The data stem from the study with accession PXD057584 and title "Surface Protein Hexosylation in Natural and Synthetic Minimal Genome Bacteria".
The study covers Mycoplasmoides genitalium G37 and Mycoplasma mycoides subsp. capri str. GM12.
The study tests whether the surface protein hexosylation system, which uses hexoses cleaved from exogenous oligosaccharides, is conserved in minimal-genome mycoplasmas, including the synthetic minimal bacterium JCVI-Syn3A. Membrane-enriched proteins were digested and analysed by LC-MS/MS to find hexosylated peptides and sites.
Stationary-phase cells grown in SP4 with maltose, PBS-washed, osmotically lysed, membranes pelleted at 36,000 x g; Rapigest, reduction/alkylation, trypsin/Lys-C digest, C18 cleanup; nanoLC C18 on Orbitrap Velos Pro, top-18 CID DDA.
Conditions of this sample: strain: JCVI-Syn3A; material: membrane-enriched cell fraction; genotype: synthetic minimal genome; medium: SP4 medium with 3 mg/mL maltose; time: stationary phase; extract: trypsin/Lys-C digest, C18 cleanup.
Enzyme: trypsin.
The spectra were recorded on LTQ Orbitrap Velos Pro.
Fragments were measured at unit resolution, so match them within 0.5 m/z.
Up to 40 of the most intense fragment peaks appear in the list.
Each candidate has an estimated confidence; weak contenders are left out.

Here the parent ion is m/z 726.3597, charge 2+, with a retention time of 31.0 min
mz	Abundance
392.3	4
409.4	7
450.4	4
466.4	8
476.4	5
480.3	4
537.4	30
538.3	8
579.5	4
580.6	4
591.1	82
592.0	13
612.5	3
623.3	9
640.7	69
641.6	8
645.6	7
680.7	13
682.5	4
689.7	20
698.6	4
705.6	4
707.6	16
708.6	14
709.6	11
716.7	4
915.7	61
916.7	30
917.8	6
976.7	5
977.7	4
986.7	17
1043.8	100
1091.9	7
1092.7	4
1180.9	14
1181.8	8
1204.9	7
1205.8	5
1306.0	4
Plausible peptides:
* (cam)-DVHGAPLNDDITK (prob. 0.70)
* D(cam)VHGAPLNDDITK (prob. 0.10)
* DVH(cam)GAPLNDDITK (prob. 0.05)
Peak assignments (first sequence):
y10: 1043.8
y11^2+: 591.1
y12^2+: 640.7
y8: 915.7
b5: 537.4
y8 isotope: 916.7
y9: 986.7
y11: 1180.9
b4: 466.4
b5 isotope: 538.3
y11 isotope: 1181.8
b11: 1204.9
b3: 409.4
b9: 976.7
y4: 476.4
b11 isotope: 1205.8
y6: 705.6
b12: 1306.0